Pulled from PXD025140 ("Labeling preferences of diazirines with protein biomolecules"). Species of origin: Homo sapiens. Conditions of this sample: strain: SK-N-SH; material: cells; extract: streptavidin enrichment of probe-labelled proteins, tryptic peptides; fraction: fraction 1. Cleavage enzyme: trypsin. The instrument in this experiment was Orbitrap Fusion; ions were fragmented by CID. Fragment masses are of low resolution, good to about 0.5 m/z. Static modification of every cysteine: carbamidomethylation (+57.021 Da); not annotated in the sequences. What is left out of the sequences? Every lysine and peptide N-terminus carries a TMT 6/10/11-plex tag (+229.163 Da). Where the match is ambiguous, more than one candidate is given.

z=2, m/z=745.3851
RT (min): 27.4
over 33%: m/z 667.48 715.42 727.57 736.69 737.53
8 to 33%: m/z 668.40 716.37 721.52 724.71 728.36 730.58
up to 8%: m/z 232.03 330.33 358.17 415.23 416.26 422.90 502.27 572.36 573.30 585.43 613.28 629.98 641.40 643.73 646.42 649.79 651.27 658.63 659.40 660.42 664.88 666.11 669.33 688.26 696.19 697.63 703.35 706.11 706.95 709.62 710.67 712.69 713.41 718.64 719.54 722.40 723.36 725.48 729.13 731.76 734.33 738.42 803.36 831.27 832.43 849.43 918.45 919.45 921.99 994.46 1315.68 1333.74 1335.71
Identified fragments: b1 358.17, b7 831.27, b8 918.45, b11(2+) 629.98, b12 1315.68, y6-H2O 641.40, parent-H2O(2+) 736.69, b7 isotope 832.43
Best hit: QGSGSGQSPSRGR (confident, 99%)
Mods: only the fixed ones | Elemental formula: C55[13C]4H101N22[15N]O22 | Theoretical neutral mass: 1488.7596 Da | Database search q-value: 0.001 | Protein: Hornerin (HRNR, Q86YZ3) | Protein's organism: Homo sapiens